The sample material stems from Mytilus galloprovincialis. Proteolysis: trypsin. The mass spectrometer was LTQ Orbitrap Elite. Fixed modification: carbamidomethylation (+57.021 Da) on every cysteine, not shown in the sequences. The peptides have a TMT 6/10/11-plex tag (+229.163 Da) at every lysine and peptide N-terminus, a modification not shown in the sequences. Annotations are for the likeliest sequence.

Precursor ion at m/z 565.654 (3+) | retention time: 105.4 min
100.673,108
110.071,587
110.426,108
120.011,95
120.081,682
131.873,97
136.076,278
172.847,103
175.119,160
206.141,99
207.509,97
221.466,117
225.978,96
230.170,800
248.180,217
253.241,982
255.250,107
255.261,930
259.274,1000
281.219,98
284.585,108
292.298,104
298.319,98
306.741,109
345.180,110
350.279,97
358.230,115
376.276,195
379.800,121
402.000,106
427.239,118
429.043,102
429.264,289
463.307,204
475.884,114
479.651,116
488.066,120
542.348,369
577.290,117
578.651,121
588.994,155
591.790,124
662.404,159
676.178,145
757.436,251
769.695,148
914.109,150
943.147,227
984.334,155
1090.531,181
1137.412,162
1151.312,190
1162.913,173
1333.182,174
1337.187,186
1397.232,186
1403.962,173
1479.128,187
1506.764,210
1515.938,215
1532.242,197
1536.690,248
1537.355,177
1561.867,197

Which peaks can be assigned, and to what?
immonium F (120.081), tag ion (230.170), b1 (358.230), y1 (376.276), b2 (429.264), y2 (463.307), b3 (542.348), y4 (662.404), b5 (757.436)

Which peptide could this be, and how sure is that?
1. QALSQFEAQSK	0.99

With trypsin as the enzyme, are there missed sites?
It has none.